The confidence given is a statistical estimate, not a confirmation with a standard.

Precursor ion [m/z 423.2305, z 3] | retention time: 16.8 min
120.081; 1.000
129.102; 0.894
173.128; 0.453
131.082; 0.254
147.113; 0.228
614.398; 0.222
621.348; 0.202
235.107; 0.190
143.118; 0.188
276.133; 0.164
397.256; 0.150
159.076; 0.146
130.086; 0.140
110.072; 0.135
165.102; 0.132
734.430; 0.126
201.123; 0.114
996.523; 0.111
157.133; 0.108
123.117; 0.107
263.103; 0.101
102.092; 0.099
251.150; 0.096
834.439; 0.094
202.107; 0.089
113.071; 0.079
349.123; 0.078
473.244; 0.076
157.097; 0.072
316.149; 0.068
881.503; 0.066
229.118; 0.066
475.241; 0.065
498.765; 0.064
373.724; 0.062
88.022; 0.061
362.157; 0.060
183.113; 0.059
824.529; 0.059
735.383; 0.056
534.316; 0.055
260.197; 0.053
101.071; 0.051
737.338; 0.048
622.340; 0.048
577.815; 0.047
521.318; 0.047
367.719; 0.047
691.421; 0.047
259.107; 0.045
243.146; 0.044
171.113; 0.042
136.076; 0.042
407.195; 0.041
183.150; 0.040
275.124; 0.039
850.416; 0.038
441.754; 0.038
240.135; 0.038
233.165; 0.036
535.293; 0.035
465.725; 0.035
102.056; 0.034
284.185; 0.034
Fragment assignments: y1 +K (147.113), y2 +L (260.197), y3 +H (397.256), y4 +H (534.316), y5 +S (621.348), y6 +L (734.430), y6^2+ (367.719), y7 +F (881.503), y8 +D (996.523), y8^2+ (498.765), b2 +AS (159.076), y1-H2O (129.102), y1-NH3 (130.086), a2 (131.082), int. SID (316.149), int. SHH (362.157), int. LSHH (475.241), imm. H (110.072), imm. F (120.081)
Best candidate: ASIDFLSHHLK, 0.99
PTMs: none
Elemental formula: C58H90N16O16
Intensity explained: 51%
Bond coverage: 9 of 10
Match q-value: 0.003
Stretches of unproven order: A1-S2

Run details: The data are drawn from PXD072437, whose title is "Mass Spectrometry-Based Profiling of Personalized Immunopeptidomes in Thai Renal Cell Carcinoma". In terms of species, the sample is from Homo sapiens. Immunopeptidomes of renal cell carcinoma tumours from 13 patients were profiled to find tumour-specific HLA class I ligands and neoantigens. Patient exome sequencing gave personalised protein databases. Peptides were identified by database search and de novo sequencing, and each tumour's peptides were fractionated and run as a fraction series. Tissue pulverised and lysed; HLA class I complexes immunopurified with W6/32 antibody on Protein G; peptides eluted in 10% acetic acid; offline RP-HPLC into 11 pooled fractions; nano LC-MS/MS on Q Exactive, label-free. Experimental condition: material: kidney tumour tissue; clinical group: renal cell carcinoma; extract: HLA class I immunopeptides (W6/32 immunoprecipitation); fraction: 4. The spectra come from peptides that were not subjected to protease digestion. Measurements were performed with Q Exactive HF as the instrument.